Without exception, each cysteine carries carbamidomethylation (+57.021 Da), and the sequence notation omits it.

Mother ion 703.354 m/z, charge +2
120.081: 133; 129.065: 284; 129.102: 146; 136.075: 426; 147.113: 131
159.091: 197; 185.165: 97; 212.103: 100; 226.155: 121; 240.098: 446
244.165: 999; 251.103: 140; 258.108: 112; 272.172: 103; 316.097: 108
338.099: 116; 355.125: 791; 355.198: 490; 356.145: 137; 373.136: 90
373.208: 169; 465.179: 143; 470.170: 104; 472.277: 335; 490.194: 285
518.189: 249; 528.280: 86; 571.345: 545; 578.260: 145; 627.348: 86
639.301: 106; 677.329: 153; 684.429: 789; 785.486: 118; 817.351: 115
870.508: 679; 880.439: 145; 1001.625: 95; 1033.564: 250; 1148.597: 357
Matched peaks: 147.113: y1 +K; 244.165: y2 +P; 373.208: y3 +E; 472.277: y4 +V; 571.345: y5 +V; 684.429: y6 +L; 870.508: y7 +W; 1033.564: y8 +Y; 1148.597: y9 +D; 258.108: b2 +EQ; 373.136: b3 +D; 129.102: y1-H2O; 226.155: y2-H2O; 355.198: y3-H2O; 240.098: b2-H2O; 355.125: b3-H2O; 518.189: b4-H2O; 817.351: b6-H2O; 465.179: int. DYW; 578.260: int. DYWL; 136.075: immonium Y; 159.091: immonium W
Peptide: EQDYWLVVEPK (prob. 0.99)
Mods: none | Monoisotopic mass: 1404.6925 Da | Intensity explained: 76% | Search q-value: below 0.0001 | Organism: Pisum sativum

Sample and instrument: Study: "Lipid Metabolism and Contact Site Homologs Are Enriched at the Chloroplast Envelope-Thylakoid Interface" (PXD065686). Sample: Lathyrus oleraceus. Conditions of this sample: material: chloroplast membrane fraction; extract: sucrose gradient membrane fraction, in-gel tryptic digest. The protease here was trypsin. For these measurements the instrument was Orbitrap Eclipse.